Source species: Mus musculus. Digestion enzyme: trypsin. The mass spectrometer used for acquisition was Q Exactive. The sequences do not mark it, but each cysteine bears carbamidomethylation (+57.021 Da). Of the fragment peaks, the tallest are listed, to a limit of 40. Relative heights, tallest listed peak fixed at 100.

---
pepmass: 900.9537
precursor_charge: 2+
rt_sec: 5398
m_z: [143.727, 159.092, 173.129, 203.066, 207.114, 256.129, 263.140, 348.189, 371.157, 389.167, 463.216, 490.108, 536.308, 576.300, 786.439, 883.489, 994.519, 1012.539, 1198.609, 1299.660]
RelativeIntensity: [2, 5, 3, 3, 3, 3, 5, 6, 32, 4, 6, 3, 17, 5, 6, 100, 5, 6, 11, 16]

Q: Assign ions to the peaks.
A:
- imm W, 159.09
- b2, 203.07
- y4, 348.19
- b4-18, 371.16
- b4, 389.17
- y5, 463.22
- int. PPLLD, 536.31
- y6, 576.30
- y8, 786.44
- y9, 883.49
- y10-18, 994.52
- y10, 1012.54
- y11, 1198.61
- y12, 1299.66

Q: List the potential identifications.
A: DSVSITWEPPLLDGGSK (very high, 99%)

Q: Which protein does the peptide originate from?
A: Titin (Ttn, A2ASS6), residues 24837 to 24853 (other genes whose proteins hold it: 1).

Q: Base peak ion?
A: The ion y9 accounts for m/z 883.489: the last 9 residues (PPLLDGGSK), charge 1+.

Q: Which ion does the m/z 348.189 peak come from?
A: The peak at m/z 348.189 is assigned to y4, which represents the last 4 residues (GGSK), charge 1+.